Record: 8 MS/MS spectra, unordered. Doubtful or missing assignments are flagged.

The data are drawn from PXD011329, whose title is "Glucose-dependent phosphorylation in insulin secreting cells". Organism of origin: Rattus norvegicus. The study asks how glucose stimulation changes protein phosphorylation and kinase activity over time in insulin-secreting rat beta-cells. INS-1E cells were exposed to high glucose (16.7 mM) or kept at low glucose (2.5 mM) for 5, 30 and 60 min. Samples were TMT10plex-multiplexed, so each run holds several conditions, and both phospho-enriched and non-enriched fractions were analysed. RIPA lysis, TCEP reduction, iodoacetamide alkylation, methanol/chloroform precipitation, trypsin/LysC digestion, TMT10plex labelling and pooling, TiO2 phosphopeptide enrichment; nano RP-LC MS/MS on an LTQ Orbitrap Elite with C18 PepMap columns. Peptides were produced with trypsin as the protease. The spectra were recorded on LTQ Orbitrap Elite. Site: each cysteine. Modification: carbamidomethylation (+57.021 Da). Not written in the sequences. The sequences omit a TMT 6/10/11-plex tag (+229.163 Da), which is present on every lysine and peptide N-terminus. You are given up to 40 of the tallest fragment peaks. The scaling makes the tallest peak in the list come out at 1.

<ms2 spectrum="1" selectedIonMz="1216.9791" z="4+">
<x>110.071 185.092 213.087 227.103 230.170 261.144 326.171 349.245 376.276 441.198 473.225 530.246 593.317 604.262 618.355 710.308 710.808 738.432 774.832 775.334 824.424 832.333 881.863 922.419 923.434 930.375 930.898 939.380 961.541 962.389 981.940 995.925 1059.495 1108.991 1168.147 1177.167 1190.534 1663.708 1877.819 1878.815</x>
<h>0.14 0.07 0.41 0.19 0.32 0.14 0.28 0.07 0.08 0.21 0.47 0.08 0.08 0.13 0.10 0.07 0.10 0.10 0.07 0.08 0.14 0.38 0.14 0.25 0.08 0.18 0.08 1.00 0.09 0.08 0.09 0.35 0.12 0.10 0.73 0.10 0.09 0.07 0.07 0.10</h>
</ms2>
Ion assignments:
261.144 → y2 +LE
473.225 → y4 +PD
604.262 → y5 +M
961.541 → y6 +K
593.317 → b3 +FSE
922.419 → b6-CH4SO
962.389 → b15-H2O++
349.245 → a1
110.071 → immonium H
230.170 → intact tag
Putative peptide: FSEMM[+15.9949]DHMGGDEDVDLPEVDGADDDS[+79.9663]QDS[+79.9663]DDEKMPDLE (prob. 20%); FSEM[+15.9949]MDHMGGDEDVDLPEVDGADDDS[+79.9663]QDS[+79.9663]DDEKMPDLE (prob. 20%); FSEMMDHM[+15.9949]GGDEDVDLPEVDGADDDS[+79.9663]QDS[+79.9663]DDEKMPDLE (prob. 5%); FS[+79.9663]EM[+15.9949]MDHMGGDEDVDLPEVDGADDDSQDS[+79.9663]DDEKMPDLE (prob. 5%); another sequence or form (prob. 50%)
These differ only in where the modification sits.

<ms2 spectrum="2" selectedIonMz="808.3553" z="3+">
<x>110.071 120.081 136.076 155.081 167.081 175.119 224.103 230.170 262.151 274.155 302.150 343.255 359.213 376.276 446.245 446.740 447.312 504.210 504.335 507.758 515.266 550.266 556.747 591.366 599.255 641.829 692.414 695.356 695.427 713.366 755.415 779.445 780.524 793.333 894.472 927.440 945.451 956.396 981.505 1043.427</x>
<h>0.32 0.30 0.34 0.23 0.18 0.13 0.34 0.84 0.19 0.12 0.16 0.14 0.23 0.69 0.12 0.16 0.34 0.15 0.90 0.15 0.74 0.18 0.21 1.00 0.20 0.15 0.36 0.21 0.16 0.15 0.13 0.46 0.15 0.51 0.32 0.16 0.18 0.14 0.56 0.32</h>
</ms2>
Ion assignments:
376.276 → y1 +K
447.312 → y2 +A
504.335 → y3 +G
591.366 → y4 +S
692.414 → y5 +T
779.445 → y6 +S
894.472 → y7 +D
981.505 → y8 +S
641.829 → y11++ +PGF
359.213 → b1 +E
446.245 → b2 +S
515.266 → b3-H3PO4
713.366 → b5-H3PO4
793.333 → b5-H2O
956.396 → b6-H2O
1043.427 → b7-H3PO4
155.081 → int. PG
302.150 → int. PGF
504.210 → int. PGFSD
120.081 → immonium F
136.076 → immonium Y
230.170 → intact tag
Putative peptide: ESS[+79.9663]PTYS[+79.9663]PGFSDSTSGAK (prob. 90%)
Calculated mass: 2422.0384 Da; Precursor mass error: +2.3 ppm; Order not fixed by the main ion series: S3-S7, P8-F10

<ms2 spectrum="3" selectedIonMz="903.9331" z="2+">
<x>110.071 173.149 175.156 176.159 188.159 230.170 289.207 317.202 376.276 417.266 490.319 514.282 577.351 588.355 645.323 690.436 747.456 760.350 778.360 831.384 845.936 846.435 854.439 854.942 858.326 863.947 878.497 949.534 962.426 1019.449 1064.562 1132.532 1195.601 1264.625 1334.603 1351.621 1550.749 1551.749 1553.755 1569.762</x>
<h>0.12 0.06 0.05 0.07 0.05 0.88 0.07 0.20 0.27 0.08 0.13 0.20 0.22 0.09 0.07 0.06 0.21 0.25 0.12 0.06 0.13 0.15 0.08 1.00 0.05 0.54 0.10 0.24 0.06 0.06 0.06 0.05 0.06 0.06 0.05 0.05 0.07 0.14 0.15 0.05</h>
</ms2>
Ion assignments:
376.276 → y1 +K
490.319 → y2 +N
577.351 → y3 +S
690.436 → y4 +L
747.456 → y5 +G
878.497 → y6 +M
949.534 → y7 +A
1064.562 → y8 +D
1195.601 → y9 +M
317.202 → b1 +S
858.326 → b5
1264.625 → y10-H3PO4
514.282 → b3-H3PO4
645.323 → b4-H3PO4
760.350 → b5-H3PO4
831.384 → b6-H3PO4
962.426 → b7-H3PO4
1019.449 → b8-H3PO4
1132.532 → b9-H3PO4
289.207 → a1
417.266 → a2
854.942 → precursor-H3PO4++
230.170 → intact tag
Putative peptide: SQS[+79.9663]MDAMGLSNK (prob. 99%)
Calculated mass: 1805.8459 Da; Precursor mass error: +3.2 ppm; Order not fixed by the main ion series: Q2-S3

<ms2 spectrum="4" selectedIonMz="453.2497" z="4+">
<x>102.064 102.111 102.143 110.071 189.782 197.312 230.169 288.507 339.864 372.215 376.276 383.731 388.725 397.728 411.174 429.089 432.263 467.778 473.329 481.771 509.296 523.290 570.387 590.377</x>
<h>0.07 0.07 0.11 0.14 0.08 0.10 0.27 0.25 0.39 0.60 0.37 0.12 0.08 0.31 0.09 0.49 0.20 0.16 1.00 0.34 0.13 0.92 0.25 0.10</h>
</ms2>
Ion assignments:
376.276 → y1 +K
473.329 → y2 +P
570.387 → y3 +P
397.728 → b5++
481.771 → b7++ +PA
388.725 → b5-H2O++
523.290 → b8-H3PO4++
110.071 → immonium H
230.169 → intact tag
Putative peptide: HRPSSPAT[+79.9663]PPPK (prob. 90%); HRPSS[+79.9663]PATPPPK (prob. 5%)
These differ only in where the modification sits.
Calculated mass: 1808.9704 Da; Precursor mass error: -0.4 ppm; Order not fixed by the main ion series: H1-S5, P6-A7, T8-P9

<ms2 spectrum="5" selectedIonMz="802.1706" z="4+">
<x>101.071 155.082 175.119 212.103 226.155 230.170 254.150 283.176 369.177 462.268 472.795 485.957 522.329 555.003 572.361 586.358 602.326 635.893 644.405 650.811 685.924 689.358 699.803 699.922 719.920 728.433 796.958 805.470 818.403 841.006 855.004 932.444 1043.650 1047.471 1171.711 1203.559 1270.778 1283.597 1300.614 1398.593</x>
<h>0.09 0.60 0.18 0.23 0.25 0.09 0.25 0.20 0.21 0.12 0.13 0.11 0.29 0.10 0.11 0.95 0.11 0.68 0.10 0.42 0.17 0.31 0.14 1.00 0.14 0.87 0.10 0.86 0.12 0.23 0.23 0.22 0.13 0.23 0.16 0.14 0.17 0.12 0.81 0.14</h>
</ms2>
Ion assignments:
175.119 → y1 +R
462.268 → y4 +SSI
1398.593 → y13
699.803 → y13++
472.795 → b4++
1043.650 → b5 +V
522.329 → b5++
1171.711 → b6 +Q
586.358 → b6++
1270.778 → b7 +V
635.893 → b7++
699.922 → b8++ +Q
728.433 → b9++ +G
805.470 → b11++ +PG
855.004 → b12++ +V
602.326 → y6-H3PO4
689.358 → y7-H3PO4
818.403 → y8-H3PO4
932.444 → y9-H3PO4
1047.471 → y10-H3PO4
1203.559 → y12-H3PO4
1300.614 → y13-H3PO4
650.811 → y13-H3PO4++
719.920 → b9-NH3++
796.958 → b11-NH3++
155.082 → int. GP
212.103 → int. GPG
254.150 → int. PGV
369.177 → int. PGVD
101.071 → immonium Q
230.170 → intact tag
Putative peptide: DKELVQVQGPGVVPGVDNESAS[+79.9663]SSIR (prob. 80%); DKELVQVQGPGVVPGVDNES[+79.9663]ASSSIR (prob. 10%)
These differ only in where the modification sits.

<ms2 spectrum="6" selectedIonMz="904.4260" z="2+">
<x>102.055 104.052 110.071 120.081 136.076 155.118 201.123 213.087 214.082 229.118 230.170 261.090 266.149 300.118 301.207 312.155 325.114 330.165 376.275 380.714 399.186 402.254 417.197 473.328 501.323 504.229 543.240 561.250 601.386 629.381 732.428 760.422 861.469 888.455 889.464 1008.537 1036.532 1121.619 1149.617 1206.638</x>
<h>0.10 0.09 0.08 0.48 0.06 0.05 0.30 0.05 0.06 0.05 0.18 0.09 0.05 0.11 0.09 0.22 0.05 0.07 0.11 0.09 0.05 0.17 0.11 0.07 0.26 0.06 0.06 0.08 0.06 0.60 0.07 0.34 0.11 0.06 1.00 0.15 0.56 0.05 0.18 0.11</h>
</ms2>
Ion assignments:
301.207 → b1 +A
402.254 → b2 +T
501.323 → b3 +V
629.381 → b4 +Q
760.422 → b5 +M
889.464 → b6 +E
1036.532 → b7 +F
1149.617 → b8 +L
1206.638 → b9 +G
201.123 → y2-H3PO4
330.165 → y3-H3PO4
417.197 → y4-H3PO4
504.229 → y5-H3PO4
561.250 → y6-H3PO4
473.328 → a3
601.386 → a4
732.428 → a5
861.469 → a6
1008.537 → a7
1121.619 → a8
261.090 → int. ME
102.055 → immonium E
104.052 → immonium M
120.081 → immonium F
230.170 → intact tag
Putative peptide: ATVQMEFLGSSET[+79.9663]V (prob. 50%); ATVQMEFLGSS[+79.9663]ETV (prob. 35%); ATVQMEFLGS[+79.9663]SETV (prob. 10%)
These differ only in where the modification sits.

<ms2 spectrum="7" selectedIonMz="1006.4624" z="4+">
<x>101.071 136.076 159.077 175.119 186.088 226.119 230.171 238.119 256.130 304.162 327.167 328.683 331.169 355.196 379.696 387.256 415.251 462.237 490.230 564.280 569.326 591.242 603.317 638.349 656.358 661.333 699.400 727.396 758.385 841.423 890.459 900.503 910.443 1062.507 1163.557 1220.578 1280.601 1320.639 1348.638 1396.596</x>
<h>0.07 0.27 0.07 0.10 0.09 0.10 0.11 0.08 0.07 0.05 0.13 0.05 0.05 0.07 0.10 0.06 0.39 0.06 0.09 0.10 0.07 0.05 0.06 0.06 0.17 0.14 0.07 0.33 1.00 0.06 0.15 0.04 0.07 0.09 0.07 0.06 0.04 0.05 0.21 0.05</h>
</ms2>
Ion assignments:
175.119 → y1 +R
304.162 → y2 +E
564.280 → y4 +PY
661.333 → y5 +P
331.169 → y5++
758.385 → y6 +P
379.696 → y6++
1396.596 → y12
415.251 → b2 +GQ
569.326 → b4 +PG
656.358 → b5 +S
727.396 → b6 +A
890.459 → b7 +Y
1062.507 → b9 +DG
1163.557 → b10 +T
1220.578 → b11 +G
1348.638 → b12 +Q
841.423 → y7-H3PO4
638.349 → b5-H2O
387.256 → a2
699.400 → a6
1320.639 → a12
159.077 → int. SA
186.088 → int. GQ
226.119 → int. QP
238.119 → int. PSA-H2O
256.130 → int. PSA
327.167 → int. PSAA
490.230 → int. PSAAY
591.242 → int. PGSAYD
603.317 → int. PSAAYL
101.071 → immonium Q
136.076 → immonium Y
230.171 → intact tag
Putative peptide: GQPGSAYDGTGQPSAAYLSM[+15.9949]SQGAVANANST[+79.9663]PPPYER (prob. 80%); GQPGSAYDGTGQPSAAYLSM[+15.9949]SQGAVANANS[+79.9663]TPPPYER (prob. 5%); another sequence or form (prob. 15%)
These differ only in where the modification sits.

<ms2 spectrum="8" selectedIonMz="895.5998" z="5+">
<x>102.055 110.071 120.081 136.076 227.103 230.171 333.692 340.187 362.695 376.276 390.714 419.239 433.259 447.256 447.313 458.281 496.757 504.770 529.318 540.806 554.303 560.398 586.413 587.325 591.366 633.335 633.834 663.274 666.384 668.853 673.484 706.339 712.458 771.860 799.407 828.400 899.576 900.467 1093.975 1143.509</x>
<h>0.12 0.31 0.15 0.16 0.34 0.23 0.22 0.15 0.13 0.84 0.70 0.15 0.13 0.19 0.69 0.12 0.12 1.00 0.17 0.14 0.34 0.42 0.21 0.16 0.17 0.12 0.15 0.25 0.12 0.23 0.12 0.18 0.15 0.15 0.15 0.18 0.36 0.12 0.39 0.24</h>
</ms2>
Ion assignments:
376.276 → y1 +K
447.313 → y2 +A
560.398 → y3 +L
673.484 → y4 +I
899.576 → y6 +PE
458.281 → b2 +ID
587.325 → b3 +E
799.407 → b5 +PD
706.339 → b10++
771.860 → b11++ +M
828.400 → b12++ +I
1093.975 → b17++
1143.509 → b18++ +V
227.103 → int. EP
340.187 → int. PEI
102.055 → immonium E
110.071 → immonium H
136.076 → immonium Y
230.171 → intact tag
Putative peptide: IDEPDTPYHNMIGDDEDVCSDSEGNEVMT[+79.9663]PEILAK (prob. 65%); IDEPDTPYHNMIGDDEDVCSDS[+79.9663]EGNEVMTPEILAK (prob. 10%); IDEPDTPYHNMIGDDEDVCS[+79.9663]DSEGNEVMTPEILAK (prob. 10%)
These differ only in where the modification sits.